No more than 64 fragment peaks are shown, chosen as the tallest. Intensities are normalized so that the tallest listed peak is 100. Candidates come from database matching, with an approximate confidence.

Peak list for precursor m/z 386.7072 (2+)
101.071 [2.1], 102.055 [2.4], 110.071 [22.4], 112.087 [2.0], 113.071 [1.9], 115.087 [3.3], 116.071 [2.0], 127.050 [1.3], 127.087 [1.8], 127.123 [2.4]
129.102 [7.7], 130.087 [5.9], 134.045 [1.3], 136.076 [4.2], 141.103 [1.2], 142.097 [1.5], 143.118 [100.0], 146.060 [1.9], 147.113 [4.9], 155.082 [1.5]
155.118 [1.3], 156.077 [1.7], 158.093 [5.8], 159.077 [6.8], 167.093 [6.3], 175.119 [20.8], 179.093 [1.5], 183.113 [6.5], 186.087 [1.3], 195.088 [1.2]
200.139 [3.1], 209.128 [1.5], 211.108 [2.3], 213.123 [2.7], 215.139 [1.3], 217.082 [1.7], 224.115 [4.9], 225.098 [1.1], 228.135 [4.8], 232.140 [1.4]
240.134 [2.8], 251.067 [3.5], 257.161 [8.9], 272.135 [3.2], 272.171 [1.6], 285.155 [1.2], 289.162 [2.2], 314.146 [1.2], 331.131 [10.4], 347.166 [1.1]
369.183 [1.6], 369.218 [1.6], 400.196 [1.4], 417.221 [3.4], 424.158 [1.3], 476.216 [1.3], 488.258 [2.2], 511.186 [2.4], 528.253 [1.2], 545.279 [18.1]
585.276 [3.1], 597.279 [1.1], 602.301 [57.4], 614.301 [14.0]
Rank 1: (+57.02)-IGGAQNR
Estimated confidence: 80%
Other possibilities: other (20%)
Observed mass: 771.400 Da
Explained peaks: 175.119: y(1), 289.162: y(2), 417.221: y(3), 488.258: y(4), 545.279: y(5), 602.301: y(6), 228.135: b(2), 285.155: b(3), 158.093: y(1)-17, 272.135: y(2)-17, 400.196: y(3)-17, 528.253: y(5)-17, 585.276: y(6)-17, 143.118: a(1), 200.139: a(2), 257.161: a(3), 186.087: internal-GGA, 314.146: internal-AQN, 101.071: imm Q, 112.087: imm R-17

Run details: Derived from Homo sapiens. Sample details: material: skin stratum corneum (tape strip); clinical group: normal skin. The proteins had been digested by trypsin. Instrument used: Q Exactive. Fragmentation used: HCD.